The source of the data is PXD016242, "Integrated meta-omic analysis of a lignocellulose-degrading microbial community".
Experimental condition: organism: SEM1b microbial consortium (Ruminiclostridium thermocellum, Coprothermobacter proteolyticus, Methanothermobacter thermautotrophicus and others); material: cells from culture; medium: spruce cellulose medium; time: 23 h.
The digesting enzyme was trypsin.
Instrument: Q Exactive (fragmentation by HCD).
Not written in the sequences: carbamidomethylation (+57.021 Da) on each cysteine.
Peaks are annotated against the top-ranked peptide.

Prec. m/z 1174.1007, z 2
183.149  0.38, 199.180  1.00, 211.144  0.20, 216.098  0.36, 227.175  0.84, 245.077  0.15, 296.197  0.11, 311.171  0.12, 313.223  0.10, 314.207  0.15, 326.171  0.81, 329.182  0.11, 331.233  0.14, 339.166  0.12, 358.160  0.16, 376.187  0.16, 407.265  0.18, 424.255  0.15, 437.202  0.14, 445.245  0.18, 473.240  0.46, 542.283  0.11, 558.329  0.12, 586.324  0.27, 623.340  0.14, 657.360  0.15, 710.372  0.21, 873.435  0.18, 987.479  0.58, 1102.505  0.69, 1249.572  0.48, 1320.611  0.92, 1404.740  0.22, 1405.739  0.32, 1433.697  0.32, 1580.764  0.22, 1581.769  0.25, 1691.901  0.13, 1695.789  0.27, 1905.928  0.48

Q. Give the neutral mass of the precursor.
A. A neutral mass of 2346.187 Da follows from (m/z − 1.00728) × 2.

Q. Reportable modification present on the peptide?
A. Yes. Present: deamidation on N12.

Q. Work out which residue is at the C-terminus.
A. K = lysine.

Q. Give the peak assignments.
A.
199.180 → a2+
1320.611 → y11+
227.175 → b2+
326.171 → int(PID)
1102.505 → y9+
987.479 → y8+
1249.572 → y10+
1905.928 → y16+
473.240 → int(PIDF)
183.149 → int(PI-CO)
216.098 → int(SQ)
1433.697 → y12+
1695.789 → y14+
586.324 → int(PIDFI)
1581.769 → y13+ isotope
1580.764 → y13+
710.372 → y6+
211.144 → int(PI)
407.265 → y3+
873.435 → y7+
376.187 → int(IDF)
424.255 → b4-H2O+
314.207 → b3+
657.360 → int(PIDFIA)
623.340 → y5+
311.171 → int(ISQ-H2O)
329.182 → int(ISQ)
296.197 → b3-H2O+

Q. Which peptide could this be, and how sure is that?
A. LISQPIDFIAFN(deam)NYSSEFIK
Confidence: 0.95